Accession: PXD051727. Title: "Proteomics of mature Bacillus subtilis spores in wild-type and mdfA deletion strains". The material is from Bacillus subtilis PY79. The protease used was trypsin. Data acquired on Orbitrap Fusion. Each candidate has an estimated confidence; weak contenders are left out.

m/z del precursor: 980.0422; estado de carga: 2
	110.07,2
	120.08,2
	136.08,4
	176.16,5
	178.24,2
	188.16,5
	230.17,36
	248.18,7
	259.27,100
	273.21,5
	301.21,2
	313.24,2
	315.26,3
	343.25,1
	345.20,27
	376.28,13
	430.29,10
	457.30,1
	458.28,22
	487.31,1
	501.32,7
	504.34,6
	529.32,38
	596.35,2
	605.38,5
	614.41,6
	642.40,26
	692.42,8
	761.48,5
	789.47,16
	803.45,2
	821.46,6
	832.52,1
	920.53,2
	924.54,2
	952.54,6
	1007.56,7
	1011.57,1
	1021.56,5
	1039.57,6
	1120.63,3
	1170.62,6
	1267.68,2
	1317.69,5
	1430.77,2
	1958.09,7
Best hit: (tmt)-DLALFYSVESTQK(tmt) - 99%
Modifications: a TMT 6/10/11-plex tag on the N-terminus and a TMT 6/10/11-plex tag on K13; Share of listed intensity explained: 67%; Cleavages seen: 12 of 12; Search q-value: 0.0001; Species: Bacillus subtilis; Observed mass: 1958.070 Da; Residues the ladder does not order: none
Assignments:
	110.07,2 <?>
	120.08,2 <imm F>
	136.08,4 <imm Y>
	176.16,5 <?>
	178.24,2 <?>
	188.16,5 <?>
	230.17,36 <intact tag>
	248.18,7 <?>
	259.27,100 <?>
	273.21,5 <?>
	301.21,2 <?>
	313.24,2 <?>
	315.26,3 <?>
	343.25,1 <?>
	345.20,27 <b1>
	376.28,13 <y1>
	430.29,10 <a2>
	457.30,1 <?>
	458.28,22 <b2>
	487.31,1 <y2-NH3>
	501.32,7 <a3>
	504.34,6 <y2>
	529.32,38 <b3>
	596.35,2 <?>
	605.38,5 <y3>
	614.41,6 <a4>
	642.40,26 <b4>
	692.42,8 <y4>
	761.48,5 <a5>
	789.47,16 <b5>
	803.45,2 <y5-H2O>
	821.46,6 <y5>
	832.52,1 <?>
	920.53,2 <y6>
	924.54,2 <a6>
	952.54,6 <b6>
	1007.56,7 <y7>
	1011.57,1 <a7>
	1021.56,5 <b7-H2O>
	1039.57,6 <b7>
	1120.63,3 <b8-H2O>
	1170.62,6 <y8>
	1267.68,2 <b9>
	1317.69,5 <y9>
	1430.77,2 <y10>
	1958.09,7 <?>